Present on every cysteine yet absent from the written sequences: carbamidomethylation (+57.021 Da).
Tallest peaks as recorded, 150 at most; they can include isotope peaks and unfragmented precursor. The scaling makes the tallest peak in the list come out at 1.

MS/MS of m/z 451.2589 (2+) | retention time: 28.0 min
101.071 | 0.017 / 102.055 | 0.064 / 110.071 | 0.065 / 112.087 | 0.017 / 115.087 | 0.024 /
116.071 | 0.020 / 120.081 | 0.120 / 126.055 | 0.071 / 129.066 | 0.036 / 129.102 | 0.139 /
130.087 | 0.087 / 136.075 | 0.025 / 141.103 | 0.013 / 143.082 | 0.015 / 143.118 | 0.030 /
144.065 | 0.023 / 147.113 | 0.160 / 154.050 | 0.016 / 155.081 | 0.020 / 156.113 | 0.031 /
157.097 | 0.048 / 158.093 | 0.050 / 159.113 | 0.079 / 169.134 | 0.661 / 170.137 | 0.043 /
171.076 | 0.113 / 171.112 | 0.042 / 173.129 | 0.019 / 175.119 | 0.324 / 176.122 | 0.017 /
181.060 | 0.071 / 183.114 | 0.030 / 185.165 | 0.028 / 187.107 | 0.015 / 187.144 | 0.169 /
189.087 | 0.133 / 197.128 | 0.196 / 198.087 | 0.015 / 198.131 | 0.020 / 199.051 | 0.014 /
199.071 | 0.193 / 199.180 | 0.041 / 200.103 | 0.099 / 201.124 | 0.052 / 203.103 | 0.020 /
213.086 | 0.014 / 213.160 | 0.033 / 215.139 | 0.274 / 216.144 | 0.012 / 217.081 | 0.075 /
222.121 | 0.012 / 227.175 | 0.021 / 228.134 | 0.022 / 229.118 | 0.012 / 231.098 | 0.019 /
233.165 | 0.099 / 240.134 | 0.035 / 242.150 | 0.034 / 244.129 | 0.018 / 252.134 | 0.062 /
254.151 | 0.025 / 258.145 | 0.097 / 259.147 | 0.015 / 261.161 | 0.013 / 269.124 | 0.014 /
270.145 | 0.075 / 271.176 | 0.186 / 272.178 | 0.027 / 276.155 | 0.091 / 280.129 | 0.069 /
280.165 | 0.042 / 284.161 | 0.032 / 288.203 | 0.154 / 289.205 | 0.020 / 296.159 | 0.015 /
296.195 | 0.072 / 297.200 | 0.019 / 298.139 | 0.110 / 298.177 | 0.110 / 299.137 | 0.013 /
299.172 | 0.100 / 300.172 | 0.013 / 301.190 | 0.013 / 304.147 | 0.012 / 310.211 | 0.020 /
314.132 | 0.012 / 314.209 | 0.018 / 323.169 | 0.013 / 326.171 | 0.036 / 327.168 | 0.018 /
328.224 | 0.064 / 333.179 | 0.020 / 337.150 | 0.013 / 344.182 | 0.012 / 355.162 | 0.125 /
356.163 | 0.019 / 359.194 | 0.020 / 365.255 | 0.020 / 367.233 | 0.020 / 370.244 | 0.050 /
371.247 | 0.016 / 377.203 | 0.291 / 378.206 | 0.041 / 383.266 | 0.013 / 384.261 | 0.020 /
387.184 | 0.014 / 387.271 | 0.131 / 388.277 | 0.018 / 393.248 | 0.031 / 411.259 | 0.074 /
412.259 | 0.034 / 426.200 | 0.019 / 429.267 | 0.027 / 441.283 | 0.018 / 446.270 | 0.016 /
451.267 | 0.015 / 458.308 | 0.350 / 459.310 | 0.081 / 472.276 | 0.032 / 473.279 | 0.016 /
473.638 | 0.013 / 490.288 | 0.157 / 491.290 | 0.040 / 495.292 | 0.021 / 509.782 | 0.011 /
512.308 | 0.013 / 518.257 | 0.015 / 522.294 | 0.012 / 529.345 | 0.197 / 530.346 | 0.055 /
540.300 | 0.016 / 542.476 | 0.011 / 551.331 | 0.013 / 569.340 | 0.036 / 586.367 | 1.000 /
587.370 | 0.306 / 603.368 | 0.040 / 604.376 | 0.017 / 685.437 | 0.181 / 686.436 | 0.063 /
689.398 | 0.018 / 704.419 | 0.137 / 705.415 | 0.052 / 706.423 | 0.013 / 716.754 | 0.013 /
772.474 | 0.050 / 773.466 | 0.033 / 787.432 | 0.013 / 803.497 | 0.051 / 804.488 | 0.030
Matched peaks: 102.055 -> a1+ | 112.087 -> imm. R-NH3 | 158.093 -> y1-NH3+ | 175.119 -> y1+ | 176.122 -> y1+ isotope | 189.087 -> a2+ | 199.071 -> b2-H2O+ | 200.103 -> internal-GAA | 217.081 -> b2+ | 228.134 -> internal-VGA | 242.150 -> internal-AAV | 244.129 -> internal-SVG | 271.176 -> y2-NH3+ | 272.178 -> y2-NH3+ isotope | 288.203 -> y2+ | 289.205 -> y2+ isotope | 298.139 -> b3-H2O+ | 299.172 -> internal-VGAA | 300.172 -> internal-VGAA isotope | 355.162 -> b4-H2O+ | 356.163 -> b4-H2O+ isotope | 370.244 -> y3-NH3+ | 371.247 -> y3-NH3+ isotope | 387.271 -> y3+ | 388.277 -> y3+ isotope | 426.200 -> b5-H2O+ | 441.283 -> y4-NH3+ | 458.308 -> y4+ | 459.310 -> y4+ isotope | 529.345 -> y5+ | 530.346 -> y5+ isotope | 569.340 -> y6-NH3+ | 586.367 -> y6+ | 587.370 -> y6+ isotope | 685.437 -> y7+ | 686.436 -> y7+ isotope | 772.474 -> y8+
Proposed peptide: ESVGAAVLR (almost certain, 99%)
Formula: C38H68N12O13
Mass error: +0.4 ppm
Backbone bonds with an ion: 8 of 8
Residues the ladder does not order: none

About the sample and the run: How were the ions fragmented? By HCD. Origin: chemical peptide synthesis.